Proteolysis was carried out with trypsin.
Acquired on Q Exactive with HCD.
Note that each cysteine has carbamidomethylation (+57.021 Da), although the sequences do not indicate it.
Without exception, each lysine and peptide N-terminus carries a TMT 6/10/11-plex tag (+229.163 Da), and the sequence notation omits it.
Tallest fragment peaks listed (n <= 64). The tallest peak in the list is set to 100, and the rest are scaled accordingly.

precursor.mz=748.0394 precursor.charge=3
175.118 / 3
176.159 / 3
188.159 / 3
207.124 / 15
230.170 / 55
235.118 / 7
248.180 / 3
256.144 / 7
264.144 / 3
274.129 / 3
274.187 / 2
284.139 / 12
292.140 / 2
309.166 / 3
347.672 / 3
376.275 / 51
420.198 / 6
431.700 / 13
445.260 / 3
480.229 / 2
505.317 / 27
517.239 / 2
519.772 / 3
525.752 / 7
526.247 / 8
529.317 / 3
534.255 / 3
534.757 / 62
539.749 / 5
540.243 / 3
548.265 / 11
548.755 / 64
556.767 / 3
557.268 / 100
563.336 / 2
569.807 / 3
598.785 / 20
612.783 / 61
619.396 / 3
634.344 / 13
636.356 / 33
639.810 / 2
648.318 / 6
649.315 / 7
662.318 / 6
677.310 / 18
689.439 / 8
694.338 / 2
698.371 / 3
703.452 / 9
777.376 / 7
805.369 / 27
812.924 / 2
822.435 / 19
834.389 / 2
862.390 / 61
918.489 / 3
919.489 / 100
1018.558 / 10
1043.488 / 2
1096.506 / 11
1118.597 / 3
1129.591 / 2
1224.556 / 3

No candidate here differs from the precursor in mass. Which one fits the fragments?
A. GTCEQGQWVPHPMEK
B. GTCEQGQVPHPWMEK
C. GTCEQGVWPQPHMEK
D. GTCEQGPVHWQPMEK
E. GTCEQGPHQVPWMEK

The answer is E, GTCEQGPHQVPWMEK.

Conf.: 99%
Assignments:
* 919.49 = y5
* 548.76 = b8++
* 612.78 = b9++
* 862.39 = b6
* 230.17 = intact tag
* 376.28 = y1
* 636.36 = y3
* 505.32 = y2
* 805.37 = b5
* 822.44 = y4
* 677.31 = b4
* 207.12 = internal PH-CO
* 284.14 = internal PW
* 1096.51 = b8
* 548.27 = b3
* 1018.56 = y6
* 777.38 = a5
* 649.32 = a4
* 235.12 = internal PH
* 256.14 = internal PW-CO
* 420.20 = internal QGPH
* 662.32 = b10++
* 539.75 = b8-H2O++
* 540.24 = b8-NH3++
* 1224.56 = b9
* 1129.59 = y7-NH3
* 834.39 = a6
* 292.14 = internal GPH